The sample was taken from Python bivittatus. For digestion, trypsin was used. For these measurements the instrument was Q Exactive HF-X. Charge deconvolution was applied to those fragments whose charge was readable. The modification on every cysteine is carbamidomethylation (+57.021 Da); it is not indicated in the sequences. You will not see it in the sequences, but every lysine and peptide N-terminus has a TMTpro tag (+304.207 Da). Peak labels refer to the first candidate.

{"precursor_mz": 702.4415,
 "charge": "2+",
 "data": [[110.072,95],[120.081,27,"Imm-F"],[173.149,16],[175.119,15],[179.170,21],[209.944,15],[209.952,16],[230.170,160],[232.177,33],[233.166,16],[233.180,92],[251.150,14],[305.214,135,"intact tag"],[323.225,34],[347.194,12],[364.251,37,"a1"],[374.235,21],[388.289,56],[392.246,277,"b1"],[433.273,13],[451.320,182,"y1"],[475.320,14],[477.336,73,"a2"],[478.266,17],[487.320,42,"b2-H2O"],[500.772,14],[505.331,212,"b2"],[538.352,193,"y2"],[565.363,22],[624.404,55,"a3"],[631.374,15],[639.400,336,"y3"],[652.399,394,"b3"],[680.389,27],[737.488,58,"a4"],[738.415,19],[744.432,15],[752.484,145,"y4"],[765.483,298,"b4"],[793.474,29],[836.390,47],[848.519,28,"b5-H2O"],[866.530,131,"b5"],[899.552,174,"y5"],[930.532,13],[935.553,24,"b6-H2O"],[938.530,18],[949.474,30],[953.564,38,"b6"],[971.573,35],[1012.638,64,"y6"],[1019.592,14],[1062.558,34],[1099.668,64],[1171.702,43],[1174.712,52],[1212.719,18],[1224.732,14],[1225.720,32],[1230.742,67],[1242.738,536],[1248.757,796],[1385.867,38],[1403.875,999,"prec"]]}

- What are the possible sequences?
  SIFITSK (confidence 99%)